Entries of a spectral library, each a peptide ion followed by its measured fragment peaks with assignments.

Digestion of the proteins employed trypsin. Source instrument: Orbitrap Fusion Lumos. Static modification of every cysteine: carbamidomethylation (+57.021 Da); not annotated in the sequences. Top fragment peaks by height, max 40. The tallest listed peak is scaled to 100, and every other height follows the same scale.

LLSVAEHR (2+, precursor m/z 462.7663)
Mz=698.357; h=100; assignment=y6
Mz=792.458; h=59
Mz=244.165; h=58
Mz=129.102; h=47
Mz=199.180; h=41; assignment=a2
Mz=695.408; h=34
Mz=470.261; h=33
Mz=323.207; h=27
Mz=512.257; h=25; assignment=y4
Mz=594.361; h=25
Mz=226.154; h=25
Mz=312.179; h=24; assignment=y2
Mz=175.119; h=22; assignment=y1
Mz=566.306; h=21
Mz=549.301; h=20
Mz=611.322; h=19; assignment=y5
Mz=199.144; h=19
Mz=523.323; h=18
Mz=110.071; h=15; assignment=imm(H)
Mz=209.128; h=14
Mz=227.176; h=12; assignment=b2
Mz=227.138; h=12
Mz=193.097; h=12
Mz=811.451; h=11; assignment=y7
Mz=147.112; h=11
Mz=200.139; h=10
Mz=402.243; h=9
Mz=346.209; h=9
Mz=159.112; h=8
Mz=280.165; h=8
Mz=227.103; h=7
Mz=332.212; h=7
Mz=565.307; h=7
Mz=352.192; h=6
Mz=155.118; h=6
Mz=201.123; h=6
Mz=110.096; h=6
Mz=481.280; h=6
Mz=181.132; h=6
Mz=480.781; h=6
Match confidence: very high

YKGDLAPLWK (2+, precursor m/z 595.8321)
Mz=129.102; h=100; assignment=y1-H2O
Mz=899.496; h=82; assignment=y8
Mz=543.328; h=52; assignment=y4
Mz=1027.592; h=37; assignment=y9
Mz=333.191; h=25; assignment=y2
Mz=136.076; h=16; assignment=imm(Y)
Mz=159.091; h=16; assignment=imm(W)
Mz=292.165; h=14; assignment=b2
Mz=727.449; h=11; assignment=y6
Mz=147.113; h=11; assignment=y1
Mz=614.366; h=10; assignment=y5
Mz=858.471; h=10; assignment=b8
Mz=778.408; h=9
Mz=275.139; h=7; assignment=b2-NH3
Mz=648.333; h=7; assignment=b6
Mz=842.474; h=7; assignment=y7
Mz=1010.567; h=6; assignment=y9-NH3
Mz=397.223; h=6; assignment=int. PLW
Mz=247.144; h=6
Mz=753.393; h=6
Mz=130.086; h=5; assignment=y1-NH3
Mz=357.176; h=5; assignment=int. GDLA
Mz=567.314; h=5
Mz=211.144; h=4; assignment=int. PL
Mz=881.484; h=4; assignment=y8-H2O
Mz=695.405; h=4
Mz=286.139; h=4; assignment=int. GDL
Mz=1155.618; h=4
Mz=316.164; h=4; assignment=y2-NH3
Mz=464.212; h=3; assignment=b4
Mz=425.237; h=3
Mz=485.273; h=3
Mz=681.351; h=3
Mz=1044.551; h=3; assignment=b9
Mz=454.230; h=3
Mz=288.170; h=2
Mz=725.397; h=2
Mz=872.457; h=2
Mz=315.181; h=2; assignment=y2-H2O
Mz=446.275; h=2; assignment=y3
Match confidence: very high

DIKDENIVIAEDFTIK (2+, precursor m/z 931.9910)
Mz=129.102; h=100; assignment=y1-H2O
Mz=1035.570; h=59; assignment=y9
Mz=823.418; h=51; assignment=y7
Mz=936.508; h=39; assignment=y8
Mz=201.123; h=32; assignment=a2
Mz=508.309; h=29; assignment=y4
Mz=601.285; h=22; assignment=b5
Mz=147.112; h=21; assignment=y1
Mz=600.299; h=18
Mz=699.373; h=18
Mz=1506.763; h=17; assignment=y13
Mz=361.243; h=16; assignment=y3
Mz=359.122; h=16; assignment=int. DEN
Mz=623.341; h=16; assignment=y5
Mz=752.376; h=15; assignment=y6
Mz=470.188; h=14
Mz=828.414; h=12; assignment=b7
Mz=1262.703; h=12; assignment=y11
Mz=472.239; h=10; assignment=b4
Mz=316.114; h=10; assignment=int. AED
Mz=571.275; h=10
Mz=659.306; h=10
Mz=260.197; h=10; assignment=y2
Mz=1507.787; h=10
Mz=1391.742; h=9; assignment=y12
Mz=120.080; h=9; assignment=imm(F)
Mz=583.263; h=9; assignment=b5-H2O
Mz=242.184; h=9; assignment=y2-H2O
Mz=130.086; h=9; assignment=y1-NH3
Mz=429.201; h=8; assignment=int. IAED
Mz=783.399; h=8
Mz=1148.656; h=8; assignment=y10
Mz=244.128; h=8; assignment=int. KD
Mz=910.452; h=8; assignment=b8-NH3
Mz=881.069; h=8
Mz=1017.572; h=8; assignment=y9-H2O
Mz=343.232; h=7; assignment=y3-H2O
Mz=817.930; h=7; assignment=y14^2
Mz=129.091; h=7
Mz=226.120; h=6
Match confidence: very high